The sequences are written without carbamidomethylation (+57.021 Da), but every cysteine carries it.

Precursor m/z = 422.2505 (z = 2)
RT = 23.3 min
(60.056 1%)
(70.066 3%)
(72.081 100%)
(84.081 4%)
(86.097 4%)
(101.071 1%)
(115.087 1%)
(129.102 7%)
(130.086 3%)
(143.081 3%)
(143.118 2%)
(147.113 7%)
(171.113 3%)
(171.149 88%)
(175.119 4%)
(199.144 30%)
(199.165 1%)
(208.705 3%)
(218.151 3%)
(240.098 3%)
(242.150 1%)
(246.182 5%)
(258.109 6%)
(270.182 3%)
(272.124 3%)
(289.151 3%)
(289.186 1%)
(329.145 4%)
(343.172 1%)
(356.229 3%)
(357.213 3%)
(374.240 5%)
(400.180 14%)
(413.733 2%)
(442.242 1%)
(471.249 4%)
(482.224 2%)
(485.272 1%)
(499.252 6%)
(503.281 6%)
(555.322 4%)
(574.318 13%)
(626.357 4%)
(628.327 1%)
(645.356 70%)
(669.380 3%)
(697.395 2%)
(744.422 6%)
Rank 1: VVAAEQVK (99%)
Calculated monoisotopic mass: 842.4862 Da
Mass error: +0.3 ppm
Backbone bonds with an ion: 7 of 7
Labelled peaks:
72.081	immonium V
171.149	a2
645.356	y6
199.144	b2
400.180	AAEQ internal
574.318	y5
129.102	y1-H2O
147.113	y1
258.109	EQ internal
744.422	y7
503.281	y4
246.182	y2
374.240	y3
84.081	immonium K-NH3
329.145	AEQ internal
270.182	b3
357.213	y3-NH3
272.124	AAE internal
143.081	AA internal
356.229	y3-H2O
171.113	VA internal
130.086	y1-NH3
240.098	EQ-H2O internal
697.395	b7
413.733	parent-NH3²⁺
143.118	VA-CO internal
242.150	VAA internal
628.327	y6-NH3
115.087	AA-CO internal
101.071	immonium Q
485.272	y4-H2O

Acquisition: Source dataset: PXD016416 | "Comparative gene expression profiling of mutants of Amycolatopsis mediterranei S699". Sample source (organism): Amycolatopsis mediterranei S699. Recorded for this sample: material: cells. Digestion enzyme: trypsin. Instrument: Q Exactive.